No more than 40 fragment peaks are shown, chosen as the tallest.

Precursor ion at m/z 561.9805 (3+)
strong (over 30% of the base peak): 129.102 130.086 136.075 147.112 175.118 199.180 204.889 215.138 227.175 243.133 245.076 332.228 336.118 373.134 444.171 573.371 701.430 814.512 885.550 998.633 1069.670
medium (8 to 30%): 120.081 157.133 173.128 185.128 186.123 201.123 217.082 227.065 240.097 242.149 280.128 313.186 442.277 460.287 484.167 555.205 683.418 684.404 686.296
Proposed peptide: IEDEQALALQLQK(cam)K
Confidence: 0.90
Formula: C73H126N20O25 | Monoisotopic mass: 1682.9203 Da | Matched intensity: 69% | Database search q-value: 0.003 | From protein: Myosin-6 (Myh6, Q02566) | Position in protein: 1096-1109 | Measured neutral mass: 1682.920 Da | Order not fixed by the main ion series: I1-E2, D3-Q5
Explained peaks: 129.10 -> y1-H2O | 130.09 -> y1-NH3 | 147.11 -> y1 | 157.13 -> AL-CO internal | 185.13 -> AL internal | 215.14 -> a2 | 217.08 -> ED-CO internal | 227.07 -> ED-H2O internal | 242.15 -> LQ internal | 243.13 -> b2 | 245.08 -> ED internal | 313.19 -> QAL internal | 332.23 -> y2 | 373.13 -> DEQ internal | 442.28 -> y3-H2O | 444.17 -> DEQA internal | 460.29 -> y3 | 573.37 -> y4 | 684.40 -> y5-NH3 | 686.30 -> b6 | 701.43 -> y5 | 814.51 -> y6 | 885.55 -> y7 | 998.63 -> y8 | 1069.67 -> y9

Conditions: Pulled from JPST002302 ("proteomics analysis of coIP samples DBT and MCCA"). The analysed material came from Mus musculus. The sample: genotype: wild type; treatment: anti-MCCA antibody pull-down. The proteins had been digested by trypsin. MS/MS on Q Exactive, fragmentation by HCD.